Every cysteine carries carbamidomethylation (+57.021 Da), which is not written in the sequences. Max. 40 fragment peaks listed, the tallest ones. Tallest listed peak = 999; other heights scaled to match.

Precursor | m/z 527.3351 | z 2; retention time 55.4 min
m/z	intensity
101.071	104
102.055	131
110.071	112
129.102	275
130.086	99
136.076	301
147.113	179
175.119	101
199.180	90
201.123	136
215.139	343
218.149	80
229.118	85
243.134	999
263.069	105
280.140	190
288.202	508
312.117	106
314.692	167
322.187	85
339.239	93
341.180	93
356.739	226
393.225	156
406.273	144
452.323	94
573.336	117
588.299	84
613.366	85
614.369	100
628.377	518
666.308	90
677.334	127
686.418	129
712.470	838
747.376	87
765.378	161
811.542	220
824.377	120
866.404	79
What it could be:
* LEVPLKINK (confidence 0.90)
Modifications: none
Calculated mass: 1052.6594 Da
Share of listed intensity explained: 47%
Bond coverage: 3 of 8
Precursor neutral mass: 1052.656 Da
Order taken from the database: L1-E2, P4-N8
Identified fragments: 102.06 is immonium E, 129.10 is y1-H2O, 130.09 is y1-NH3, 147.11 is y1, 215.14 is a2, 243.13 is b2, 339.24 is internal PLK, 356.74 is y6^2+, 406.27 is y7^2+, 452.32 is internal PLKI, 712.47 is y6, 811.54 is y7
Likely co-fragmented peptide: AAHLPEQM[Oxidation]IQNIAK/3 at m/z 527.27, with 218.15 is y2, 280.14 is b3, 393.23 is b4, 573.34 is y5, 686.42 is y6, 747.38 is b7

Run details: Proteolytic enzyme: trypsin. Fragmentation was carried out by HCD, with Orbitrap Exploris 480 as the instrument.